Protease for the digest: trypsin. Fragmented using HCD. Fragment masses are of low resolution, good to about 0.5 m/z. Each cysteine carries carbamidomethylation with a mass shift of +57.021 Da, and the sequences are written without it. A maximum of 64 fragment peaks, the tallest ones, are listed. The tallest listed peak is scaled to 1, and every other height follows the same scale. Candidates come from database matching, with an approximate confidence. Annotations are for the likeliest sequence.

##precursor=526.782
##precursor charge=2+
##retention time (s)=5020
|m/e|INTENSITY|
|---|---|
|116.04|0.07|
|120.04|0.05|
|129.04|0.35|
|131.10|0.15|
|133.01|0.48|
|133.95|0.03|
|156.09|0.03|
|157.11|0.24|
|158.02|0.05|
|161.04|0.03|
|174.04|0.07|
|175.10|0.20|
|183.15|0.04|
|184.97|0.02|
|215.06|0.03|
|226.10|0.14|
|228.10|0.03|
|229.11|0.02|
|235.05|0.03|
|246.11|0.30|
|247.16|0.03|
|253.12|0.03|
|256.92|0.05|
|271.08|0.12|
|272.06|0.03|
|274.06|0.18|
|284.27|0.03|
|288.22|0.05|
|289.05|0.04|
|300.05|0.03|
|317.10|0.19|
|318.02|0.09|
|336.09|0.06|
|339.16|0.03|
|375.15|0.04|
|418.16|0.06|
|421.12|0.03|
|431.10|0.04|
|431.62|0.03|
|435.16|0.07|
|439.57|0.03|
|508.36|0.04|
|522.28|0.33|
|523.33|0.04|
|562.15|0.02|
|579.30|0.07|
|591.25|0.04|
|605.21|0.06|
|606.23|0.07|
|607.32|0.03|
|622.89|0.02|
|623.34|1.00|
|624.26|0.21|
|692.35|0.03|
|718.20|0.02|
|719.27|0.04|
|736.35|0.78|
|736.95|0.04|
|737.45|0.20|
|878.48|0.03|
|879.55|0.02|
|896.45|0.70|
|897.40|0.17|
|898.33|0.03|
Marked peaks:
mz,ion
175.10,y1 +R
288.22,y2 +L
435.16,y3 +F
522.28,y4 +S
623.34,y5 +T
736.35,y6 +I
896.45,y7 +C
157.11,b1 +[Carbamyl]-L
317.10,b2 +C
271.08,y2-NH3
129.04,a1
120.04,Imm-F
523.33,y4+i
624.26,y5+i
897.40,y7+i
Candidate sequences:
#1 [Carbamyl]-LCITSFLR | probable, 85%
#2 none of these | outside chance, 15%
Chemical formula: C46H77N13O13S
Explained intensity: 59%
Backbone bonds with an ion: 7 of 7
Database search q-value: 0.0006
Neutral mass: 1051.549 Da